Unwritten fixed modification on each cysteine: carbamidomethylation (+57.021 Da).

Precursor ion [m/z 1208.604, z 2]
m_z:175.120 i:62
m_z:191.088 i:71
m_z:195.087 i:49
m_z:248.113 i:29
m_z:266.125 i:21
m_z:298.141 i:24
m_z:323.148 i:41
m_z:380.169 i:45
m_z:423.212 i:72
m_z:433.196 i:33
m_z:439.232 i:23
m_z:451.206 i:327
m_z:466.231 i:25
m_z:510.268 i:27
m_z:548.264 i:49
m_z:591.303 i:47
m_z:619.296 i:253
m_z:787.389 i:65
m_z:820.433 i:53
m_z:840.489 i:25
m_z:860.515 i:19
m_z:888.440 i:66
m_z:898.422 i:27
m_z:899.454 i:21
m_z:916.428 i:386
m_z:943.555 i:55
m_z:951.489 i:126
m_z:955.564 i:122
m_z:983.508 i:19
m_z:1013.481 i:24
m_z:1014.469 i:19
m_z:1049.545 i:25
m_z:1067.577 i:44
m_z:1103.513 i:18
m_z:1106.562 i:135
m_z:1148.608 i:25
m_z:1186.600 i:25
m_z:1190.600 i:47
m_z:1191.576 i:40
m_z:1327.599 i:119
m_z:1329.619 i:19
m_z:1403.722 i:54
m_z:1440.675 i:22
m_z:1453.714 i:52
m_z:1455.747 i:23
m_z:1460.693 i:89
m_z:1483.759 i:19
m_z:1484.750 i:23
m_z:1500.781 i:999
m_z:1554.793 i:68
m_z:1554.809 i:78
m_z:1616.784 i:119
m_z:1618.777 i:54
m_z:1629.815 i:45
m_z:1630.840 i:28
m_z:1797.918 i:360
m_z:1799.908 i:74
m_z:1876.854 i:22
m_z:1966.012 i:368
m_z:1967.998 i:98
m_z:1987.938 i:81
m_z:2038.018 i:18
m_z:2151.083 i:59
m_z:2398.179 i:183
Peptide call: HGAGGAPAPAEPPVTGPGNTAVATYR - 99%
Share of listed intensity explained: 69%; Cleavages seen: 15 of 25; Protein match: Nucleic acid/nucleotide deaminase of polymorphic system toxin (SRIMR7_10590, A0ABY3YZ05); Neutral mass: 2415.193 Da
Labelled peaks: 175.12 is y1, 195.09 is b2, 248.11 is b3-H2O, 266.13 is b3, 298.14 is int. PAE, 323.15 is b4, 380.17 is b5, 423.21 is a6, 433.20 is b6-H2O, 439.23 is y3, 451.21 is b6, 466.23 is int. PAPAE, 510.27 is y4, 548.26 is b7, 591.30 is a8, 619.30 is b8, 787.39 is b10, 888.44 is a11, 898.42 is b11-H2O, 899.45 is y18²⁺, 916.43 is b11, 983.51 is y20²⁺, 1013.48 is b12, 1049.55 is y10, 1106.56 is y11, 1403.72 is y14, 1483.76 is y15-NH3, 1484.75 is y15-NH3+i, 1500.78 is y15, 1618.78 is b19-NH3, 1629.82 is y16, 1797.92 is y18, 1966.01 is y20, 2151.08 is y23

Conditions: Sample: Streptomyces rimosus subsp. rimosus. Sample conditions: material: cells. Enzymatic digestion was performed using trypsin. Mass spectrometer: Q Exactive HF. The software merged each recognised isotope cluster into one peak at charge 1.